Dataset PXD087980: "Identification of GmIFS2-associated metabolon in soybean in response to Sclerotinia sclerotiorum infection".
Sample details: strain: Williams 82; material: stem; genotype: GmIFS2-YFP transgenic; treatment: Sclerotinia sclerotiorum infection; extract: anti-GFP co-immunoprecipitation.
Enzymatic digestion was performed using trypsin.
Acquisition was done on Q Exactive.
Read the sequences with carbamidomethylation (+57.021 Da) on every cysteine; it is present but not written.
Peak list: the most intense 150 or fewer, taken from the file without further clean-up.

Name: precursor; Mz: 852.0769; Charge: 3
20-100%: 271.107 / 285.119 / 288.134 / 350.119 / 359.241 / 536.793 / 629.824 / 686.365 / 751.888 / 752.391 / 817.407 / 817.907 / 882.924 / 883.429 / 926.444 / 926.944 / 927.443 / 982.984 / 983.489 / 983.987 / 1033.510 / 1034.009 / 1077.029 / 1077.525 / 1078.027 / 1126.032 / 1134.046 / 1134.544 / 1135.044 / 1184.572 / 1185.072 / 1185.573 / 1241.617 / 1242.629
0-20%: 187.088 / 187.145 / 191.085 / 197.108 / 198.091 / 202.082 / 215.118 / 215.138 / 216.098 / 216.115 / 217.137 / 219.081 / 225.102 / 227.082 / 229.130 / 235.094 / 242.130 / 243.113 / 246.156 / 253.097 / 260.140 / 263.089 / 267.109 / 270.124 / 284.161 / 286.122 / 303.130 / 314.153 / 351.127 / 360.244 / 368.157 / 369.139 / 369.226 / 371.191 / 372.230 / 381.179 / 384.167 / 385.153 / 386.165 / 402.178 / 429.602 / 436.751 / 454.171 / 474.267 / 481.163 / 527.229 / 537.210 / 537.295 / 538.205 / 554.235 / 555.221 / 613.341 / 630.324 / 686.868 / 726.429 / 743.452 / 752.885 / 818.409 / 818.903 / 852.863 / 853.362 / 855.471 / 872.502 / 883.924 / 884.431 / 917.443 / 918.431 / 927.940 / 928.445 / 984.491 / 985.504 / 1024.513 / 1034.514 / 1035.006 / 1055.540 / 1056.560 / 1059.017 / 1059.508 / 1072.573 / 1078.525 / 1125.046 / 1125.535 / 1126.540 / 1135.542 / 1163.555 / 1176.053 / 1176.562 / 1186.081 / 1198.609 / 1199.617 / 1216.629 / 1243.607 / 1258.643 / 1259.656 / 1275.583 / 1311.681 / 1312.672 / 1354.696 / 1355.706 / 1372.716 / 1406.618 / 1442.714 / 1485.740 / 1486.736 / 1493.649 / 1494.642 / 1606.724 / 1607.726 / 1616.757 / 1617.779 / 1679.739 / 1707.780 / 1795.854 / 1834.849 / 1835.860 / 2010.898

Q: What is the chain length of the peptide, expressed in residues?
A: Residue count: 22.

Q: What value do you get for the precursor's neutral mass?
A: 2553.209 Da. Working: subtract the proton mass 1.00728 from the m/z, then multiply by 3.

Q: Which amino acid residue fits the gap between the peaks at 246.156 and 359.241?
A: For a gap of 113.085, the match is leucine or isoleucine (L/I), with residue mass 113.084.

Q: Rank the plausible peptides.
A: WTNSTISMMMLGEAEEIRDIAR
Conf.: 99%

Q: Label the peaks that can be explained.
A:
ion	m/z
y2	246.16
y3	359.24
y4	474.27
y6	743.45
y6++	372.23
y7	872.50
y7++	436.75
y9	1072.57
y9++	536.79
y11	1258.64
y11++	629.82
y12++	686.37
y13++	751.89
y14++	817.41
y15++	882.92
y16++	926.44
y17++	982.98
y18++	1033.51
y19++	1077.03
y20++	1134.05
y21++	1184.57
b2	288.13
b3	402.18
y2-NH3	229.13
y5-NH3	613.34
y6-NH3	726.43
y7-NH3	855.47
y9-NH3	1055.54
y11-NH3	1241.62
y12-NH3	1354.70
y13-NH3	1485.74
y16-NH3	1834.85
y16-H2O++	917.44
y20-H2O++	1125.05
y20-NH3++	1125.54
y21-NH3++	1176.05
b2-H2O	270.12
b3-H2O	384.17
b3-NH3	385.15
a2	260.14
TI-CO internal	187.15
SM-CO internal	191.09
NS internal	202.08
TI internal	215.14
TN internal	216.10
SM internal	219.08
MM-CO internal	235.09
MM internal	263.09
TNS-H2O internal	285.12
TNS internal	303.13
SMM internal	350.12
LGEA internal	371.19
SMMM internal	481.16
TNS-H2O internal M+1	286.12
y3 M+1	360.24
y9++ M+1	537.30
y11++ M+1	630.32
y12++ M+1	686.87
y13++ M+1	752.39
y14++ M+1	817.91
y14++ M+2	818.41
y15++ M+1	883.43
y15++ M+2	883.92
y15++ M+3	884.43
y16++ M+1	926.94
y16++ M+2	927.44
y16++ M+3	927.94
y17++ M+1	983.49
y17++ M+2	983.99
y17++ M+3	984.49
y18++ M+1	1034.01
y18++ M+2	1034.51
y18++ M+3	1035.01
y19++ M+1	1077.53
y19++ M+2	1078.03
y19++ M+3	1078.53
y20-NH3++ M+1	1126.03
y20-NH3++ M+2	1126.54
y20++ M+1	1134.54
y20++ M+2	1135.04
y20++ M+3	1135.54
y21-NH3++ M+1	1176.56
y21++ M+1	1185.07
y21++ M+2	1185.57
y21++ M+3	1186.08
y11-NH3 M+1	1242.63
y11 M+1	1259.66
y12-NH3 M+1	1355.71
y13-NH3 M+1	1486.74
y16-NH3 M+1	1835.86